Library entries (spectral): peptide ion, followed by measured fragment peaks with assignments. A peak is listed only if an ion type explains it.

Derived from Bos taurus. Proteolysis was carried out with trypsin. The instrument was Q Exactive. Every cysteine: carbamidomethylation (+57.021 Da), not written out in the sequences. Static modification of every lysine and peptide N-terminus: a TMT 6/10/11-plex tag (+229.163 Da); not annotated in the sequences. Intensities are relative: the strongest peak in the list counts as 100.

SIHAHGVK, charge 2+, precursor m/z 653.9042
mz[110.0714] = 34 (immonium H)
mz[230.1708] = 100 (intact tag)
mz[317.2025] = 69 (b1)
mz[376.2762] = 51 (y1)
mz[402.2928] = 31 (a2)
mz[430.2870] = 64 (b2)
mz[475.3455] = 18 (y2)
mz[532.3645] = 84 (y3)
mz[539.3521] = 23 (a3)
mz[567.3445] = 44 (b3)
mz[638.3847] = 37 (b4)
mz[669.4247] = 81 (y4)
mz[740.4603] = 40 (y5)
mz[775.4385] = 24 (b5)
mz[877.5103] = 17 (y6)
Confidence in the match: confident, 99%

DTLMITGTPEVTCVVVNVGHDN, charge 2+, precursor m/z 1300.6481
mz[110.0710] = 61 (immonium H)
mz[167.0926] = 18 (internal-GH-28)
mz[195.0873] = 50 (internal-GH)
mz[214.1180] = 9 (internal-VN)
mz[227.1021] = 26 (internal-PE)
mz[230.1699] = 33 (intact tag)
mz[253.0922] = 25 (internal-HD)
mz[294.1554] = 10 (internal-VGH)
mz[310.1133] = 24 (internal-GHD)
mz[326.1702] = 24 (internal-PEV)
mz[345.1979] = 27 (b1)
mz[361.1536] = 11 (internal-VTC)
mz[385.1461] = 55 (y3)
mz[418.2486] = 12 (a2)
mz[425.1406] = 8 (y4-17)
mz[427.2175] = 15 (internal-TPEV)
mz[442.1665] = 57 (y4)
mz[446.2434] = 28 (b2)
mz[460.2211] = 10 (internal-VTCV)
mz[523.2263] = 12 (y5-18)
mz[531.3305] = 15 (a3)
mz[541.2343] = 29 (y5)
mz[559.3299] = 67 (b3)
mz[655.2766] = 39 (y6)
mz[662.3737] = 15 (a4)
mz[686.3114] = 12 (internal-PEVTCV)
mz[690.3683] = 100 (b4)
mz[754.3448] = 29 (y7)
mz[775.4545] = 9 (a5)
mz[803.4517] = 79 (b5)
mz[853.4142] = 11 (y8)
mz[904.5009] = 38 (b6)
mz[943.5030] = 12 (b7-18)
mz[961.5210] = 27 (b7)
mz[1034.5759] = 18 (a8)
mz[1044.5602] = 19 (b8-18)
mz[1062.5690] = 100 (b8)
mz[1288.6576] = 19 (b10)
mz[1292.1409] = 25 (prec-17^2)
mz[1387.7443] = 18 (b11)
mz[1488.7672] = 9 (b12)
mz[1538.7229] = 19 (y14)
mz[1945.9962] = 9 (b16)
Confidence in the match: confident, 99%

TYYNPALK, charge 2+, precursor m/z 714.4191
mz[136.0756] = 24 (immonium Y)
mz[230.1701] = 100 (intact tag)
mz[303.2233] = 14 (a1)
mz[331.2175] = 36 (b1)
mz[376.2755] = 45 (y1)
mz[466.2857] = 10 (a2)
mz[489.3597] = 15 (y2)
mz[494.2815] = 29 (b2)
mz[629.3482] = 11 (a3)
mz[657.3436] = 17 (b3)
mz[657.4495] = 54 (y4)
mz[705.9066] = 13 (prec-17^2)
mz[743.3928] = 7 (a4)
mz[771.3846] = 30 (b4)
mz[771.4976] = 11 (y5)
mz[934.5584] = 7 (y6)
mz[939.4847] = 15 (b6)
mz[1052.5625] = 7 (b7)
mz[1097.6184] = 8 (y7)
Confidence in the match: confident, 99%

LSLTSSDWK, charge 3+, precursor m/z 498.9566
mz[147.0760] = 4 (internal-SS-28)
mz[157.0608] = 12 (internal-SS-18)
mz[159.0915] = 70 (immonium W)
mz[175.0715] = 5 (internal-SS)
mz[203.0660] = 3 (internal-SD)
mz[230.1700] = 51 (intact tag)
mz[273.1673] = 22 (y2-17^2)
mz[315.2594] = 7 (a1)
mz[343.2551] = 16 (b1)
mz[376.2754] = 100 (y1)
mz[412.2742] = 8 (b2-18)
mz[430.2858] = 55 (b2)
mz[515.3748] = 12 (a3)
mz[525.3597] = 5 (b3-18)
mz[543.3699] = 41 (b3)
mz[562.3545] = 51 (y2)
mz[616.4258] = 3 (a4)
mz[626.4069] = 17 (b4-18)
mz[644.4172] = 20 (b4)
mz[677.3807] = 15 (y3)
mz[713.4393] = 12 (b5-18)
mz[731.4509] = 7 (b5)
mz[764.4144] = 6 (y4)
mz[800.4698] = 3 (b6-18)
mz[851.4465] = 3 (y5)
mz[933.5077] = 14 (b7)
Confidence in the match: confident, 99%